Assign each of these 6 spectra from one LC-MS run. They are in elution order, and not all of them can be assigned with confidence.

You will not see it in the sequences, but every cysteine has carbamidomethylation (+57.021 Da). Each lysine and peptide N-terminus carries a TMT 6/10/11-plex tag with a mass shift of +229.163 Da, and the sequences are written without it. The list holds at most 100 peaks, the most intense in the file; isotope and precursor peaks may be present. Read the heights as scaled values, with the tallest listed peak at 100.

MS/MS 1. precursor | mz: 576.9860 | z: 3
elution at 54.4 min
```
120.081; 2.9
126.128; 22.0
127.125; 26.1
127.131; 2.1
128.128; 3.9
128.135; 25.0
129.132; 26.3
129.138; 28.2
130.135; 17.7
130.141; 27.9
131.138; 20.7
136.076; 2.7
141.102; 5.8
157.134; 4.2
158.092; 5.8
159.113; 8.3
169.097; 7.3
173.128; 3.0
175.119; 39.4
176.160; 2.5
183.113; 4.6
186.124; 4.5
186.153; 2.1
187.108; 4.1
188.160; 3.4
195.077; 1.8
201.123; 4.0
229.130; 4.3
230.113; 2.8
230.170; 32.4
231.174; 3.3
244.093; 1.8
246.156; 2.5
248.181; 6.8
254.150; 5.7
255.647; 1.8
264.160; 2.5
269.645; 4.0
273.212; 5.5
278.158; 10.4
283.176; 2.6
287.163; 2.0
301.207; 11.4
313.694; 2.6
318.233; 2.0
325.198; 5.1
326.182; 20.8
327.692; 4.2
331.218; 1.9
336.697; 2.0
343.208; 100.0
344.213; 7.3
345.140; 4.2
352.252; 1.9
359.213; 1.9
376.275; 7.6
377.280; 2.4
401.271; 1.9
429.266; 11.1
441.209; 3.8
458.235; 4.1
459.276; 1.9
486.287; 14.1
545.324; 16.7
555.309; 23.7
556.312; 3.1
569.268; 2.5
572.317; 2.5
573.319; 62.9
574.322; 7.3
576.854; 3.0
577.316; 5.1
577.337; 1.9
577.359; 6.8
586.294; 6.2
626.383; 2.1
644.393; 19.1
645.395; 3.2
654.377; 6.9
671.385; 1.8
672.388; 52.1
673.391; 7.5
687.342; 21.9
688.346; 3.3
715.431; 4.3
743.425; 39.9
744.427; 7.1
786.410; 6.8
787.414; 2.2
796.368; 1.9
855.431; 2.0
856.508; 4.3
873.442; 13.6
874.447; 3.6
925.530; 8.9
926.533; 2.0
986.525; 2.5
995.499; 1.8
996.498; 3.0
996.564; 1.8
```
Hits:
* AQGSVALSVTQDPAR [0.99]
Calculated monoisotopic mass: 1727.9369 Da
Mass error: -0.4 ppm
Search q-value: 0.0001
Matched peaks: 175.119 y1, 246.156 y2, 343.208 y3, 458.235 y4, 586.294 y5, 687.342 y6, 786.410 y7, 873.442 y8, 986.525 y9, 301.207 b1, 429.266 b2, 486.287 b3, 573.319 b4, 672.388 b5, 743.425 b6, 856.508 b7, 158.092 y1-NH3, 229.130 y2-NH3, 325.198 y3-H2O, 326.182 y3-NH3, 441.209 y4-NH3, 569.268 y5-NH3, 855.431 y8-H2O, 555.309 b4-H2O, 654.377 b5-H2O, 925.530 b8-H2O, 273.212 a1, 401.271 a2, 545.324 a4, 644.393 a5, 715.431 a6, 141.102 int PA-CO, 159.113 int SV-CO, 169.097 int PA, 173.128 int LS-CO, 183.113 int LS-H2O, 187.108 int SV, 201.123 int LS, 230.113 int TQ, 244.093 int QD, 345.140 int TQD, 230.170 whole tag, 126.128 tag reporter, 127.125 tag reporter, 127.131 tag reporter, 128.128 tag reporter, 128.135 tag reporter, 129.132 tag reporter, 129.138 tag reporter, 130.135 tag reporter, 130.141 tag reporter, 131.138 tag reporter, 231.174 whole tag+i, 344.213 y3+i, 556.312 b4-H2O+i, 574.322 b4+i, 645.395 a5+i, 673.391 b5+i, 688.346 y6+i, 744.427 b6+i, 787.414 y7+i, 874.447 y8+i, 926.533 b8-H2O+i

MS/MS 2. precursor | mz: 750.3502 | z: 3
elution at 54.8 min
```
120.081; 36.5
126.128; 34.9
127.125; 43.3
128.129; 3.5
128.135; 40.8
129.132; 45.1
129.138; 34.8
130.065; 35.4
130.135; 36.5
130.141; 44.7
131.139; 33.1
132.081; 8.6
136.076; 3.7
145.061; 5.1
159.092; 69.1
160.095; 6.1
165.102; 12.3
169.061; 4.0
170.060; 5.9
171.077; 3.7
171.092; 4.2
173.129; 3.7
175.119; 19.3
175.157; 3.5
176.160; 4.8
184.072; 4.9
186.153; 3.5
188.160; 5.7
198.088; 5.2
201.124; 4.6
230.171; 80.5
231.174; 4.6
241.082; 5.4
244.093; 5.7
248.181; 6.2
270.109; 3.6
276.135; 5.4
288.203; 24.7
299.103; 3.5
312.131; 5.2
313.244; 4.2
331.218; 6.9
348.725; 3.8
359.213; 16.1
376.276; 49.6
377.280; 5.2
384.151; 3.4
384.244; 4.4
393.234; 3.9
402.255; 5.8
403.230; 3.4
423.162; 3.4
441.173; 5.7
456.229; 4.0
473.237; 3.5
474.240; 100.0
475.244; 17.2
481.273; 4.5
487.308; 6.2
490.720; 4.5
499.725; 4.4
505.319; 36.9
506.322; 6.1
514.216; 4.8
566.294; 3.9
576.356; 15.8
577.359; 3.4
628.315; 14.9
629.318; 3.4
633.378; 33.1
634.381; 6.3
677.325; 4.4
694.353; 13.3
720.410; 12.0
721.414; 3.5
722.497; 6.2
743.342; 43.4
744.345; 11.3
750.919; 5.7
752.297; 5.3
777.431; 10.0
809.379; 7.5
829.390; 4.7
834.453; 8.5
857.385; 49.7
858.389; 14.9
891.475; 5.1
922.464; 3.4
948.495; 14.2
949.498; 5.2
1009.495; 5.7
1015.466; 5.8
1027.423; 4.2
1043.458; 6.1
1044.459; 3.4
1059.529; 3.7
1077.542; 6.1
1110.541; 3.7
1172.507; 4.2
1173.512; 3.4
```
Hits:
* EDPGDNWEEGGGGSGAEK [0.99]
Calculated monoisotopic mass: 2248.0286 Da
Mass error: +0.1 ppm
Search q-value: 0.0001
Matched peaks: 376.276 y1, 505.319 y2, 576.356 y3, 633.378 y4, 720.410 y5, 777.431 y6, 834.453 y7, 891.475 y8, 948.495 y9, 1077.542 y10, 359.213 b1, 474.240 b2, 628.315 b4, 743.342 b5, 857.385 b6, 1043.458 b7, 1172.507 b8, 487.308 y2-H2O, 1059.529 y10-H2O, 456.229 b2-H2O, 331.218 a1, 829.390 a6, 1015.466 a7, 145.061 int GS, 244.093 int EGG, 270.109 int DPG, 384.151 int PGDN, 159.092 Imm-W, 230.171 whole tag, 126.128 tag reporter, 127.125 tag reporter, 128.129 tag reporter, 128.135 tag reporter, 129.132 tag reporter, 129.138 tag reporter, 130.135 tag reporter, 130.141 tag reporter, 131.139 tag reporter, 160.095 Imm-W+i, 231.174 whole tag+i, 377.280 y1+i, 475.244 b2+i, 506.322 y2+i, 577.359 y3+i, 629.318 b4+i, 634.381 y4+i, 721.414 y5+i, 744.345 b5+i, 858.389 b6+i, 949.498 y9+i, 1044.459 b7+i, 1173.512 b8+i

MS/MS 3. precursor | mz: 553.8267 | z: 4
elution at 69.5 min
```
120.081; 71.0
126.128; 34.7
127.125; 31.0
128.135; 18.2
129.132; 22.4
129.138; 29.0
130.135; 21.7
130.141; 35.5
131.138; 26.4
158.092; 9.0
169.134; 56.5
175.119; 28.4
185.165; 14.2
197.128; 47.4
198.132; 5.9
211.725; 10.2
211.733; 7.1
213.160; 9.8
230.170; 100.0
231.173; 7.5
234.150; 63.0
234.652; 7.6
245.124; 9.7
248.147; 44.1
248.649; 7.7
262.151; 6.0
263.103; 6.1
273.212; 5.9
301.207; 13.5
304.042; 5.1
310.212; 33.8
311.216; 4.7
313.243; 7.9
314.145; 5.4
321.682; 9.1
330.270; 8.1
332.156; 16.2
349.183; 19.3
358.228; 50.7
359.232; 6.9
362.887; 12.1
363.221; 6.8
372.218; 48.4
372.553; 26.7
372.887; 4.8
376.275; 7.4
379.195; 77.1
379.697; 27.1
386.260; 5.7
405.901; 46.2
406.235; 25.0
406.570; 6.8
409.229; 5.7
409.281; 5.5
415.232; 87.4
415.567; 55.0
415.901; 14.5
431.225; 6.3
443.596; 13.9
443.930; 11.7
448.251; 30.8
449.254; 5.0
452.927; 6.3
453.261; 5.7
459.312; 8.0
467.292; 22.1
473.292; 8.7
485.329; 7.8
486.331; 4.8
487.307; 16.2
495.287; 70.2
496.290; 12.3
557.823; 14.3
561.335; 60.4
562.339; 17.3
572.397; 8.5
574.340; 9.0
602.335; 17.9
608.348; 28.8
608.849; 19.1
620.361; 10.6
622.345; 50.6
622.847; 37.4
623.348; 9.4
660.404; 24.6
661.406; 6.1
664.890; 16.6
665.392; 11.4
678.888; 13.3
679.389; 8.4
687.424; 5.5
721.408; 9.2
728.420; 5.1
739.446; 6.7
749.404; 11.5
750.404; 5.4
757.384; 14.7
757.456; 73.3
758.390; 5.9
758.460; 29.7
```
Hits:
* AGHFDKEIVPVLVSSR [0.99]
Calculated monoisotopic mass: 2211.2781 Da
Mass error: -0.2 ppm
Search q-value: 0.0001
Matched peaks: 175.119 y1, 262.151 y2, 349.183 y3, 448.251 y4, 561.335 y5, 660.404 y6, 757.456 y7, 301.207 b1, 358.228 b2, 495.287 b3, 248.147 b3(2+), 321.682 b4(2+), 757.384 b5, 379.195 b5(2+), 557.823 b6(2+), 372.218 b6(3+), 622.345 b7(2+), 415.232 b7(3+), 678.888 b8(2+), 452.927 b8(3+), 728.420 b9(2+), 158.092 y1-NH3, 245.124 y2-NH3, 332.156 y3-NH3, 431.225 y4-NH3, 739.446 y7-H2O, 273.212 a1, 467.292 a3, 169.134 int VP-CO, 185.165 int IV-CO, 197.128 int VP, 213.160 int IV, 263.103 int FD, 310.212 int IVP, 409.281 int IVPV, 459.312 int KE-CO, 473.292 int DK, 487.307 int KE, 602.335 int DKE, 620.361 int FDK, 749.404 int FDKE, 120.081 Imm-F, 230.170 whole tag, 126.128 tag reporter, 127.125 tag reporter, 128.135 tag reporter, 129.132 tag reporter, 129.138 tag reporter, 130.135 tag reporter, 130.141 tag reporter, 131.138 tag reporter, 198.132 int VP+i, 231.173 whole tag+i, 248.649 b3(2+)+i, 311.216 int IVP+i, 359.232 b2+i, 372.553 b6(3+)+i, 372.887 b6(3+)+2i, 379.697 b5(2+)+i, 415.567 b7(3+)+i, 415.901 b7(3+)+2i, 449.254 y4+i, 453.261 b8(3+)+i, 496.290 b3+i, 562.339 y5+i, 622.847 b7(2+)+i, 623.348 b7(2+)+2i, 661.406 y6+i, 679.389 b8(2+)+i, 750.404 int FDKE+i, 758.390 b5+i, 758.460 y7+i

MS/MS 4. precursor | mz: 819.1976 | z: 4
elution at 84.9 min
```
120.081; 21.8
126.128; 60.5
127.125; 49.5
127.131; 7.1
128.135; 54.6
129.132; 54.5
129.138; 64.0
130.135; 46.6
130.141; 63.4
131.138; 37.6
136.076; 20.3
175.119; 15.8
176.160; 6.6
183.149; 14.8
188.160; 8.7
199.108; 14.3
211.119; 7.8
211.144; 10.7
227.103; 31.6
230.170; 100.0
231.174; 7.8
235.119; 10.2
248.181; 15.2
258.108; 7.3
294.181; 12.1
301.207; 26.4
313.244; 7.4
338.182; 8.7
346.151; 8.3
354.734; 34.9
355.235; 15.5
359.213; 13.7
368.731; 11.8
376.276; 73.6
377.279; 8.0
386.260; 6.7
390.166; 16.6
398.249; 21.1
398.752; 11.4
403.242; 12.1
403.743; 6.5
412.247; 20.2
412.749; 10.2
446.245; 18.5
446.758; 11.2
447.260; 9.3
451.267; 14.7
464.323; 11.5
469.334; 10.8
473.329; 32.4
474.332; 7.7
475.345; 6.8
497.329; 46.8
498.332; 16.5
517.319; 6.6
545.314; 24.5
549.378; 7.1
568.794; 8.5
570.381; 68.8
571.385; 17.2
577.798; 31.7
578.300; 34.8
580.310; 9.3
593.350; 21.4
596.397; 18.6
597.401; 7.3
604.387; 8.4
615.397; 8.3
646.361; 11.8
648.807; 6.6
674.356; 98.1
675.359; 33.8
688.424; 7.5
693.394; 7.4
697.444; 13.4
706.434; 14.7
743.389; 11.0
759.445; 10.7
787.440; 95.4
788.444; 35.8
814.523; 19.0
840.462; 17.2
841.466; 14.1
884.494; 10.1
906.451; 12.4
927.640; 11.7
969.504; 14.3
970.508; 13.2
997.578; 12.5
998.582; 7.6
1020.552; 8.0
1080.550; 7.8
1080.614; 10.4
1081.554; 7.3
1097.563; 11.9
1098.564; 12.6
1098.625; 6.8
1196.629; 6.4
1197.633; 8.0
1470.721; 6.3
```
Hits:
* ESVELPLTHPEYYEEMGIKPPK [0.99]
Calculated monoisotopic mass: 3272.7611 Da
Mass error: +0.0 ppm
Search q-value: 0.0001
Matched peaks: 376.276 y1, 473.329 y2, 570.381 y3, 927.640 y4, 464.323 y4(2+), 549.378 y6(2+), 359.213 b1, 446.245 b2, 545.314 b3, 674.356 b4, 787.440 b5, 884.494 b6, 997.578 b7, 1098.625 b8, 1080.614 b8-H2O, 517.319 a3, 646.361 a4, 759.445 a5, 390.166 int PEY, 136.076 Imm-Y, 230.170 whole tag, 126.128 tag reporter, 127.125 tag reporter, 127.131 tag reporter, 128.135 tag reporter, 129.132 tag reporter, 129.138 tag reporter, 130.135 tag reporter, 130.141 tag reporter, 131.138 tag reporter, 231.174 whole tag+i, 377.279 y1+i, 474.332 y2+i, 571.385 y3+i, 675.359 b4+i, 788.444 b5+i, 998.582 b7+i

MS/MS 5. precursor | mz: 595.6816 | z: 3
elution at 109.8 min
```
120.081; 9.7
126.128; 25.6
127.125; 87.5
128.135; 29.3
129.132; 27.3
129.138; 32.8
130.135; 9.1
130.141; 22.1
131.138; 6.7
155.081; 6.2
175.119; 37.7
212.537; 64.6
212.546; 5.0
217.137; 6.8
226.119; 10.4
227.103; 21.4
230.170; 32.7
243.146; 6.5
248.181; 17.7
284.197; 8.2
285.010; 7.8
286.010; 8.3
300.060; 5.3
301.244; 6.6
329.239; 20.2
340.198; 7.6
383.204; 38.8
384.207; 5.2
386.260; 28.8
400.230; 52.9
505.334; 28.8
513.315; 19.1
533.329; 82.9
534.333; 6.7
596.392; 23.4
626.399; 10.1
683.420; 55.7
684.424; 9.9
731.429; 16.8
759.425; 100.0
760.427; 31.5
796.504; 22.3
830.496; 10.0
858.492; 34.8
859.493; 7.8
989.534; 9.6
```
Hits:
* VGFPEVMLGILPGAR [0.99]
Calculated monoisotopic mass: 1784.0222 Da
Mass error: +0.5 ppm
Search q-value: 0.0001
Matched peaks: 175.119 y1, 400.230 y4, 513.315 y5, 626.399 y6, 683.420 y7, 796.504 y8, 329.239 b1, 386.260 b2, 533.329 b3, 759.425 b5, 858.492 b6, 989.534 b7, 383.204 y4-NH3, 301.244 a1, 505.334 a3, 731.429 a5, 830.496 a6, 155.081 int PG, 226.119 int PGA, 227.103 int PE, 284.197 int LGI, 120.081 Imm-F, 230.170 whole tag, 126.128 tag reporter, 127.125 tag reporter, 128.135 tag reporter, 129.132 tag reporter, 129.138 tag reporter, 130.135 tag reporter, 130.141 tag reporter, 131.138 tag reporter, 384.207 y4-NH3+i, 534.333 b3+i, 684.424 y7+i, 760.427 b5+i, 859.493 b6+i

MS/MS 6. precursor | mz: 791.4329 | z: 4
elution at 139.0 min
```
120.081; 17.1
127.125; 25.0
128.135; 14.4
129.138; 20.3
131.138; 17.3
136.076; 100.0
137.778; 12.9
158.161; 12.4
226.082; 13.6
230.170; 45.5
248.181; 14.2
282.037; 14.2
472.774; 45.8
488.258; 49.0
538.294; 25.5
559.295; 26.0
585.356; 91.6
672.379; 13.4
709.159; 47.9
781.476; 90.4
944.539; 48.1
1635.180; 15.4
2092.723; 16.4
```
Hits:
* VGAGAPVYMAAVLEYLTAEILELAGNAAR [0.60]
* something unlisted [0.40]
Matched peaks: 488.258 y5, 559.295 y6, 672.379 y7, 585.356 b5, 781.476 b7, 944.539 b8, 136.076 Imm-Y, 230.170 whole tag, 127.125 tag reporter, 128.135 tag reporter, 129.138 tag reporter, 131.138 tag reporter

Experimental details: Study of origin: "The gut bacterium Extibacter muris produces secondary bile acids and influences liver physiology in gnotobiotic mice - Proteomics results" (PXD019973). The sample is from Mus musculus. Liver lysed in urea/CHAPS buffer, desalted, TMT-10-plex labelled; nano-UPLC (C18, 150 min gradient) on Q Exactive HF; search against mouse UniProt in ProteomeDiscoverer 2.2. The sample: material: liver. The protease here was trypsin. Analysis was carried out on Q Exactive HF.